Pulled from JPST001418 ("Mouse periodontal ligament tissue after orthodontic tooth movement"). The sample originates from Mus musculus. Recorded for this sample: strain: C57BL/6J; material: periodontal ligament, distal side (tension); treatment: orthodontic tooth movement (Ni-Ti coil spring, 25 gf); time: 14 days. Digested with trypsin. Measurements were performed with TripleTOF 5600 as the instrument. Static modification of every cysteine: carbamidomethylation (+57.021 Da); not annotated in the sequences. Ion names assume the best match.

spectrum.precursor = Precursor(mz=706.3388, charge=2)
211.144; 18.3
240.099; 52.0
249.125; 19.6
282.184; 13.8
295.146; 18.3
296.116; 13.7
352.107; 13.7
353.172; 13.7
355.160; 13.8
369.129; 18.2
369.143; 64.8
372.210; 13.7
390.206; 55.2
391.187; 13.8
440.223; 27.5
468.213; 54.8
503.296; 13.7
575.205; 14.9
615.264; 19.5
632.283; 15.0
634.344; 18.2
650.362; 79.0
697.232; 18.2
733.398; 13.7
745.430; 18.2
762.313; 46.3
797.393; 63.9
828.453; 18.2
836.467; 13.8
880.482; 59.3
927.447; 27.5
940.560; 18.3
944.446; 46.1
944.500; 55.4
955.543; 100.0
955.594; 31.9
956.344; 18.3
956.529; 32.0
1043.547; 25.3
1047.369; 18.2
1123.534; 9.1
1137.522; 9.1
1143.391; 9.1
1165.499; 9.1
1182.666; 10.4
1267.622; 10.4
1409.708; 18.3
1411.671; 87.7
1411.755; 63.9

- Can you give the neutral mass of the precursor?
  1410.663 Da = 2 × (m/z − 1.00728).

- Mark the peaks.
  b2 (240.099), b3-NH3 (352.107), b3 (369.143), y3 (390.206), b4 (468.213), y4 (503.296), y5 (650.362), y6-CH4SO (733.398), b6 (762.313), y6 (797.393), y7-NH3 (927.447), y8 (1043.547), b9 (1123.534), parent (1411.671)

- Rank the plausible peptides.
  [Gln->pyro-Glu]-QQEVFM[Oxidation]FLTNR (99%)

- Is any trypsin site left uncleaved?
  There are none.

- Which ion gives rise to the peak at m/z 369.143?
  m/z 369.143 = b3; the first 3 residues (QQE), charge 1+.

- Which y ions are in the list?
  y3, y4, y5, y6 and y8.

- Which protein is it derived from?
  Procollagen-lysine,2-oxoglutarate 5-dioxygenase 1 (Plod1, Q9R0E2), residues 490 to 500 (other genes whose proteins hold it: 1).